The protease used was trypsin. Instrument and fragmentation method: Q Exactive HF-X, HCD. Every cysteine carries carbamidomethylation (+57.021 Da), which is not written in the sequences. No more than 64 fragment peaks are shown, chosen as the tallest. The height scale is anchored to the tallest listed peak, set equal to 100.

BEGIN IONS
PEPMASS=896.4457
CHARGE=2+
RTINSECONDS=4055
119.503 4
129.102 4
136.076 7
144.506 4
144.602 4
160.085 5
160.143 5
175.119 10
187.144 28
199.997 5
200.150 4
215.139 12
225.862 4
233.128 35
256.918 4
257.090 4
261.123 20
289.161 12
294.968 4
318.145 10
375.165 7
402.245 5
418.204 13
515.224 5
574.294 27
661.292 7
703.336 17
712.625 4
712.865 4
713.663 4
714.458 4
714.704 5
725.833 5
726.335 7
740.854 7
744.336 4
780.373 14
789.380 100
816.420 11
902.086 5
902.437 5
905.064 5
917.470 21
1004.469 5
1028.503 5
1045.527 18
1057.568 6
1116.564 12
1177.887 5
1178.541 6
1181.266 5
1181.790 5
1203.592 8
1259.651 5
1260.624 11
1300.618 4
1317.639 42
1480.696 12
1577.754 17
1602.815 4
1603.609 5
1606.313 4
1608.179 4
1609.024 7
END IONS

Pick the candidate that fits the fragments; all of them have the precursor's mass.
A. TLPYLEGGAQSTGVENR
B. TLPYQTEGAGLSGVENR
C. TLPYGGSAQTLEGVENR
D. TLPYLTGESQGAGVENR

Option C: TLPYGGSAQTLEGVENR.

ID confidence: 0.99
Assignments: 789.380 y15++, 1317.639 y13, 233.128 internal-PY-CO, 187.144 a2, 574.294 y5, 917.470 y8, 261.123 internal-PY, 1045.527 y9, 1577.754 y15, 703.336 y6, 780.373 y15-H2O++, 418.204 y3, 1480.696 y14, 289.161 y2, 215.139 b2, 1116.564 y10, 1260.624 y12, 816.420 y7, 318.145 internal-PYG, 175.119 y1, 1203.592 y11, 740.854 y14++, 375.165 internal-PYGG, 136.076 immonium Y, 1028.503 y9-NH3, 1300.618 y13-NH3